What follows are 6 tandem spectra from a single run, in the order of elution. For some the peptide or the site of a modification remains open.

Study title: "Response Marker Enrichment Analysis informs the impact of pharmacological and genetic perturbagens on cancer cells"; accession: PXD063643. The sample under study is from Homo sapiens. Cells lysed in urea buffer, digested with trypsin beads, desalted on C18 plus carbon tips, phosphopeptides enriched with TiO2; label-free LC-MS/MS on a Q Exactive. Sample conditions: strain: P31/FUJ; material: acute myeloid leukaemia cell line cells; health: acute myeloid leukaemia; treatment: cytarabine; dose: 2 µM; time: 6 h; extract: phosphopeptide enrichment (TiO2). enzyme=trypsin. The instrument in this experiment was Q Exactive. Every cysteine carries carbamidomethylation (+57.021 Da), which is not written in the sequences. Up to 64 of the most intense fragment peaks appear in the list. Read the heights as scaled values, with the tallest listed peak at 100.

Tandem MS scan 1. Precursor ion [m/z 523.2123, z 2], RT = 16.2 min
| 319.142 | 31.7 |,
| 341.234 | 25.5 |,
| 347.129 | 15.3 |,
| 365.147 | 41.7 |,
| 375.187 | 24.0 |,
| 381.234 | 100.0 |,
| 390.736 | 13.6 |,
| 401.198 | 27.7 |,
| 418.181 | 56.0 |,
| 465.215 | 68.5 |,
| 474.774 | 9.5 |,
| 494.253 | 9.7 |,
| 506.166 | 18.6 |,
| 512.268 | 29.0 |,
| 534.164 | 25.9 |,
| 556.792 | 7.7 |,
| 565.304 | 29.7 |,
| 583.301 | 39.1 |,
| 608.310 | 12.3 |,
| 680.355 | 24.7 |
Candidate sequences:
  (pyro)-QSS(ph)PAMPHK | fair, 80%
  (pyro)-QS(ph)SPAMPHK | speculative, 15%
Protein: TRAF2 and NCK-interacting protein kinase (TNIK, Q9UKE5) | Taxon: Homo sapiens | Observed mass: 1044.410 Da
Identified fragments under the best match:
| 319.142 | 31.7 | (n/a),
| 341.234 | 25.5 | (n/a),
| 347.129 | 15.3 | (n/a),
| 365.147 | 41.7 | (b4-H3PO4),
| 375.187 | 24.0 | (y7-H3PO4 2+),
| 381.234 | 100.0 | (n/a),
| 390.736 | 13.6 | (n/a),
| 401.198 | 27.7 | (n/a),
| 418.181 | 56.0 | (n/a),
| 465.215 | 68.5 | (n/a),
| 474.774 | 9.5 | (n/a),
| 494.253 | 9.7 | (y4-H2O),
| 506.166 | 18.6 | (a5),
| 512.268 | 29.0 | (y4),
| 534.164 | 25.9 | (b5),
| 556.792 | 7.7 | (n/a),
| 565.304 | 29.7 | (n/a),
| 583.301 | 39.1 | (y5),
| 608.310 | 12.3 | (n/a),
| 680.355 | 24.7 | (y6)

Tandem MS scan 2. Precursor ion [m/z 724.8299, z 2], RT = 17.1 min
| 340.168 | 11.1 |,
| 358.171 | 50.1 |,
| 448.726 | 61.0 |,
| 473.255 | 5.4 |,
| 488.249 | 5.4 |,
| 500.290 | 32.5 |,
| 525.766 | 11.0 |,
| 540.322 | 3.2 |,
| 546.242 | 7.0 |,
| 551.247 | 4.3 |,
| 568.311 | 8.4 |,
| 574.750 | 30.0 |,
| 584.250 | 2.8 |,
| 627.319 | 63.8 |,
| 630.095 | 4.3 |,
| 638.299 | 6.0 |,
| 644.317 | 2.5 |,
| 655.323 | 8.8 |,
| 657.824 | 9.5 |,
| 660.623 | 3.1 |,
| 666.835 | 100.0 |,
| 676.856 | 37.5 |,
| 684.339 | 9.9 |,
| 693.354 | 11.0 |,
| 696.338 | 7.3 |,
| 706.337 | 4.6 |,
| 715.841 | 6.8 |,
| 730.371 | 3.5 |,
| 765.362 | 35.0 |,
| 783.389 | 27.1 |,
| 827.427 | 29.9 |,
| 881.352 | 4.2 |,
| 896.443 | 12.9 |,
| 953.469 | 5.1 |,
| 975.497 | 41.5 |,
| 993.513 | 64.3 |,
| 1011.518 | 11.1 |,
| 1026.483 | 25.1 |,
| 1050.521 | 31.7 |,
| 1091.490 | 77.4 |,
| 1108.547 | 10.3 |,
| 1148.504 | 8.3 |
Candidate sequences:
  GGKDPLSS(ph)PGGPGSR | fair, 80%
  GGKDPLS(ph)SPGGPGSR | speculative, 20%
Protein: Echinoderm microtubule-associated protein-like 3 (EML3, Q32P44) | Taxon: Homo sapiens | Observed mass: 1447.645 Da
Identified fragments under the best match:
| 340.168 | 11.1 | (b4-H2O),
| 358.171 | 50.1 | (b4),
| 448.726 | 61.0 | (y10-H3PO4 2+),
| 473.255 | 5.4 | (y5),
| 488.249 | 5.4 | (n/a),
| 500.290 | 32.5 | (n/a),
| 525.766 | 11.0 | (n/a),
| 540.322 | 3.2 | (n/a),
| 546.242 | 7.0 | (y11 2+),
| 551.247 | 4.3 | (n/a),
| 568.311 | 8.4 | (b6),
| 574.750 | 30.0 | (n/a),
| 584.250 | 2.8 | (n/a),
| 627.319 | 63.8 | (y7),
| 630.095 | 4.3 | (n/a),
| 638.299 | 6.0 | (n/a),
| 644.317 | 2.5 | (n/a),
| 655.323 | 8.8 | (n/a),
| 657.824 | 9.5 | (n/a),
| 660.623 | 3.1 | (n/a),
| 666.835 | 100.0 | (n/a),
| 676.856 | 37.5 | (n/a),
| 684.339 | 9.9 | (n/a),
| 693.354 | 11.0 | (n/a),
| 696.338 | 7.3 | (y8-H3PO4),
| 706.337 | 4.6 | (n/a),
| 715.841 | 6.8 | (n/a),
| 730.371 | 3.5 | (n/a),
| 765.362 | 35.0 | (n/a),
| 783.389 | 27.1 | (y9-H3PO4),
| 827.427 | 29.9 | (n/a),
| 881.352 | 4.2 | (y9),
| 896.443 | 12.9 | (y10-H3PO4),
| 953.469 | 5.1 | (n/a),
| 975.497 | 41.5 | (n/a),
| 993.513 | 64.3 | (y11-H3PO4),
| 1011.518 | 11.1 | (n/a),
| 1026.483 | 25.1 | (n/a),
| 1050.521 | 31.7 | (n/a),
| 1091.490 | 77.4 | (y11),
| 1108.547 | 10.3 | (y12-H3PO4),
| 1148.504 | 8.3 | (n/a)

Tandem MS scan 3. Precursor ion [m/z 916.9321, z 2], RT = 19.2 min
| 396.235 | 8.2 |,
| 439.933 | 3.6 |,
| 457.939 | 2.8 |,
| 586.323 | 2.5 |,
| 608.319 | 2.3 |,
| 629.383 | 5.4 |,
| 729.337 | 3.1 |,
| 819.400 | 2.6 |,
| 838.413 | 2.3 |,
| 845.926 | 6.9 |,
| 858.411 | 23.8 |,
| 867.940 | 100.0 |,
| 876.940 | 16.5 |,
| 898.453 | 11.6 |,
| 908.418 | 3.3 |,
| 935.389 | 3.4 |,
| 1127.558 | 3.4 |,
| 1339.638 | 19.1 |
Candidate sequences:
  RGS(ph)LPDTQPSQGPSTPK | good, 90%
Modifications: phosphorylation on S3 | Calculated mass: 1831.8466 Da | Protein: Kinesin-like protein KIF18B (KIF18B, Q86Y91) | Taxon: Homo sapiens | Observed mass: 1831.850 Da | Order not shown by the fragments: R1-L4, P5-D6, T7-Q8, P9-K17
Identified fragments:
| 396.235 | 8.2 | (b4-H3PO4),
| 439.933 | 3.6 | (n/a),
| 457.939 | 2.8 | (n/a),
| 586.323 | 2.5 | (n/a),
| 608.319 | 2.3 | (n/a),
| 629.383 | 5.4 | (n/a),
| 729.337 | 3.1 | (n/a),
| 819.400 | 2.6 | (n/a),
| 838.413 | 2.3 | (n/a),
| 845.926 | 6.9 | (n/a),
| 858.411 | 23.8 | (n/a),
| 867.940 | 100.0 | (p-H3PO4 2+),
| 876.940 | 16.5 | (n/a),
| 898.453 | 11.6 | (y9),
| 908.418 | 3.3 | (n/a),
| 935.389 | 3.4 | (b8),
| 1127.558 | 3.4 | (y11),
| 1339.638 | 19.1 | (y13)

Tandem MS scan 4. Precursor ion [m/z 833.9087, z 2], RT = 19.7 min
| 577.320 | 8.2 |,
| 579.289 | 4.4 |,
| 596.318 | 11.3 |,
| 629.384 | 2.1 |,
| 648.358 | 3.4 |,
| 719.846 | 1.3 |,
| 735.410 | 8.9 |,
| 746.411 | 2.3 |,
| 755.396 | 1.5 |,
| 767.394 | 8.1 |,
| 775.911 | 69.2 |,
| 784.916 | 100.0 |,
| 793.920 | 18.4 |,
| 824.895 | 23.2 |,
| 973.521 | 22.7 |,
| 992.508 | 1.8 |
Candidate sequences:
  QERLS(ph)PEVAPPAHR | tentative, 60%
  something unlisted | tentative, 40%
Observed mass: 1665.803 Da
Identified fragments:
| 577.320 | 8.2 | (y5),
| 579.289 | 4.4 | (n/a),
| 596.318 | 11.3 | (b5-H3PO4),
| 629.384 | 2.1 | (n/a),
| 648.358 | 3.4 | (y6),
| 719.846 | 1.3 | (n/a),
| 735.410 | 8.9 | (n/a),
| 746.411 | 2.3 | (n/a),
| 755.396 | 1.5 | (n/a),
| 767.394 | 8.1 | (n/a),
| 775.911 | 69.2 | (n/a),
| 784.916 | 100.0 | (p-H3PO4 2+),
| 793.920 | 18.4 | (n/a),
| 824.895 | 23.2 | (p-H2O 2+),
| 973.521 | 22.7 | (y9),
| 992.508 | 1.8 | (b9-H3PO4)

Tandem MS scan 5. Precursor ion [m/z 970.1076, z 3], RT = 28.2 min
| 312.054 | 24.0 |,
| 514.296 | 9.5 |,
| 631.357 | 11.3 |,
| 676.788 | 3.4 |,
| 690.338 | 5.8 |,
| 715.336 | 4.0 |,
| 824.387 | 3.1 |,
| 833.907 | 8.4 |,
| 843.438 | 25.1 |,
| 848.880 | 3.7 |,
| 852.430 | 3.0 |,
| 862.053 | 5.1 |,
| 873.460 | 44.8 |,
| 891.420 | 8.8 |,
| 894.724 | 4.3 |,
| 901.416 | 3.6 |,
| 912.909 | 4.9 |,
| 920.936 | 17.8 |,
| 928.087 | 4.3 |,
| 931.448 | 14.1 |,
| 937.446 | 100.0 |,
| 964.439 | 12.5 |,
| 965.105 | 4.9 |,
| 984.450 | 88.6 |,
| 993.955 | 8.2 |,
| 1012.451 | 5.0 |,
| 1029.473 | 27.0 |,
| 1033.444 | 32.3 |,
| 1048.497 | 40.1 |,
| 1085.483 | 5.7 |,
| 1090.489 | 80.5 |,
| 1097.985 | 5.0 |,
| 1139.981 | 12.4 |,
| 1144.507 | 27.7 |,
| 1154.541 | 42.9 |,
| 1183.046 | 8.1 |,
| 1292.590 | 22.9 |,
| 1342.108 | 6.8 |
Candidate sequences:
  KVSMGKPDPLRDS(ph)GTDDQEEEPLER | tentative, 60%
  KVSMGKPDPLRDSGT(ph)DDQEEEPLER | speculative, 25%
Protein: Ribonuclease H2 subunit C (RNASEH2C, Q8TDP1) | Taxon: Homo sapiens | Observed mass: 2907.301 Da
Identified fragments under the best match:
| 312.054 | 24.0 | (n/a),
| 514.296 | 9.5 | (y4),
| 631.357 | 11.3 | (b6),
| 676.788 | 3.4 | (n/a),
| 690.338 | 5.8 | (n/a),
| 715.336 | 4.0 | (n/a),
| 824.387 | 3.1 | (n/a),
| 833.907 | 8.4 | (b16-H3PO4 2+),
| 843.438 | 25.1 | (b8),
| 848.880 | 3.7 | (n/a),
| 852.430 | 3.0 | (n/a),
| 862.053 | 5.1 | (n/a),
| 873.460 | 44.8 | (n/a),
| 891.420 | 8.8 | (b17-H3PO4 2+),
| 894.724 | 4.3 | (n/a),
| 901.416 | 3.6 | (y7),
| 912.909 | 4.9 | (n/a),
| 920.936 | 17.8 | (n/a),
| 928.087 | 4.3 | (n/a),
| 931.448 | 14.1 | (n/a),
| 937.446 | 100.0 | (p-H3PO4 3+),
| 964.439 | 12.5 | (p-NH3 3+),
| 965.105 | 4.9 | (n/a),
| 984.450 | 88.6 | (y17-H3PO4 2+),
| 993.955 | 8.2 | (n/a),
| 1012.451 | 5.0 | (y8-NH3),
| 1029.473 | 27.0 | (y8),
| 1033.444 | 32.3 | (y17 2+),
| 1048.497 | 40.1 | (n/a),
| 1085.483 | 5.7 | (n/a),
| 1090.489 | 80.5 | (y19-H3PO4 2+),
| 1097.985 | 5.0 | (n/a),
| 1139.981 | 12.4 | (n/a),
| 1144.507 | 27.7 | (y9),
| 1154.541 | 42.9 | (y20-H3PO4 2+),
| 1183.046 | 8.1 | (y21-H3PO4 2+),
| 1292.590 | 22.9 | (n/a),
| 1342.108 | 6.8 | (n/a)

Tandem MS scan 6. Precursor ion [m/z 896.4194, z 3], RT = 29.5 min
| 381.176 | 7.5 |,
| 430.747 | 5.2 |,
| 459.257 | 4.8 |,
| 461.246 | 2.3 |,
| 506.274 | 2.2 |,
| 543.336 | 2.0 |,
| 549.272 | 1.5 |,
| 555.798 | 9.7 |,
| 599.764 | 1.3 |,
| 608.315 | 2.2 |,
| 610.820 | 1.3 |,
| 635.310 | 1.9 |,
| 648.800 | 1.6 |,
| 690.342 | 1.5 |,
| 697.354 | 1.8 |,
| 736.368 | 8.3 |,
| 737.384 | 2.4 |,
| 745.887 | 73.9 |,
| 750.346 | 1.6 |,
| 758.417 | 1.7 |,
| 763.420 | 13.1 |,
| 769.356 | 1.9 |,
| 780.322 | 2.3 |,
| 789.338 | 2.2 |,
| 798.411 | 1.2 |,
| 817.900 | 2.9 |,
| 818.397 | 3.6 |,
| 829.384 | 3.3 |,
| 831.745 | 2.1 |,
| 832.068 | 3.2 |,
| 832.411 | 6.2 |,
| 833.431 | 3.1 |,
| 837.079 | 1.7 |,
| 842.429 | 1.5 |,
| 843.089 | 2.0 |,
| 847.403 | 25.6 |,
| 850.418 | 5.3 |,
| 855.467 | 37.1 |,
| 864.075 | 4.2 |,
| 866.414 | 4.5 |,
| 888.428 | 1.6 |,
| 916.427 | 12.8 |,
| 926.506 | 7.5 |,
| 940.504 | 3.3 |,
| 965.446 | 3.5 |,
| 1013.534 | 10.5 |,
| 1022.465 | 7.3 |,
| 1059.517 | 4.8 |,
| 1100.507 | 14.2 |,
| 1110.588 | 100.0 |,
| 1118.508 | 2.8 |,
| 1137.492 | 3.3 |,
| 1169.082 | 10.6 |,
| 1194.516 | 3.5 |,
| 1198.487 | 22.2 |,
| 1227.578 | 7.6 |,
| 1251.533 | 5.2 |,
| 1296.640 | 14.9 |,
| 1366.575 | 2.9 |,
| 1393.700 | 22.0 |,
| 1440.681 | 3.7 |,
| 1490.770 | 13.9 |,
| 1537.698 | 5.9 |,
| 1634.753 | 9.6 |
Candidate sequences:
  S(ph)PSPPTQHTGQPPGQPSAPSQLSAPR | tentative, 55%
  SPS(ph)PPTQHTGQPPGQPSAPSQLSAPR | speculative, 25%
  SPSPPTQHT(ph)GQPPGQPSAPSQLSAPR | speculative, 5%
  something unlisted | speculative, 15%
Protein: Rho GTPase-activating protein 17 (ARHGAP17, Q68EM7) | Taxon: Homo sapiens | Observed mass: 2686.236 Da
Identified fragments under the best match:
| 381.176 | 7.5 | (n/a),
| 430.747 | 5.2 | (n/a),
| 459.257 | 4.8 | (n/a),
| 461.246 | 2.3 | (n/a),
| 506.274 | 2.2 | (n/a),
| 543.336 | 2.0 | (n/a),
| 549.272 | 1.5 | (b6-H3PO4),
| 555.798 | 9.7 | (y11 2+),
| 599.764 | 1.3 | (n/a),
| 608.315 | 2.2 | (n/a),
| 610.820 | 1.3 | (y12-H2O 2+),
| 635.310 | 1.9 | (n/a),
| 648.800 | 1.6 | (n/a),
| 690.342 | 1.5 | (n/a),
| 697.354 | 1.8 | (n/a),
| 736.368 | 8.3 | (n/a),
| 737.384 | 2.4 | (n/a),
| 745.887 | 73.9 | (n/a),
| 750.346 | 1.6 | (n/a),
| 758.417 | 1.7 | (y7),
| 763.420 | 13.1 | (n/a),
| 769.356 | 1.9 | (n/a),
| 780.322 | 2.3 | (n/a),
| 789.338 | 2.2 | (b15 2+),
| 798.411 | 1.2 | (n/a),
| 817.900 | 2.9 | (n/a),
| 818.397 | 3.6 | (n/a),
| 829.384 | 3.3 | (n/a),
| 831.745 | 2.1 | (n/a),
| 832.068 | 3.2 | (n/a),
| 832.411 | 6.2 | (n/a),
| 833.431 | 3.1 | (n/a),
| 837.079 | 1.7 | (n/a),
| 842.429 | 1.5 | (n/a),
| 843.089 | 2.0 | (n/a),
| 847.403 | 25.6 | (n/a),
| 850.418 | 5.3 | (n/a),
| 855.467 | 37.1 | (y8),
| 864.075 | 4.2 | (n/a),
| 866.414 | 4.5 | (n/a),
| 888.428 | 1.6 | (n/a),
| 916.427 | 12.8 | (n/a),
| 926.506 | 7.5 | (y9),
| 940.504 | 3.3 | (n/a),
| 965.446 | 3.5 | (n/a),
| 1013.534 | 10.5 | (y10),
| 1022.465 | 7.3 | (n/a),
| 1059.517 | 4.8 | (n/a),
| 1100.507 | 14.2 | (b11-H3PO4),
| 1110.588 | 100.0 | (y11),
| 1118.508 | 2.8 | (n/a),
| 1137.492 | 3.3 | (n/a),
| 1169.082 | 10.6 | (n/a),
| 1194.516 | 3.5 | (n/a),
| 1198.487 | 22.2 | (b11),
| 1227.578 | 7.6 | (n/a),
| 1251.533 | 5.2 | (n/a),
| 1296.640 | 14.9 | (n/a),
| 1366.575 | 2.9 | (n/a),
| 1393.700 | 22.0 | (n/a),
| 1440.681 | 3.7 | (n/a),
| 1490.770 | 13.9 | (n/a),
| 1537.698 | 5.9 | (n/a),
| 1634.753 | 9.6 | (n/a)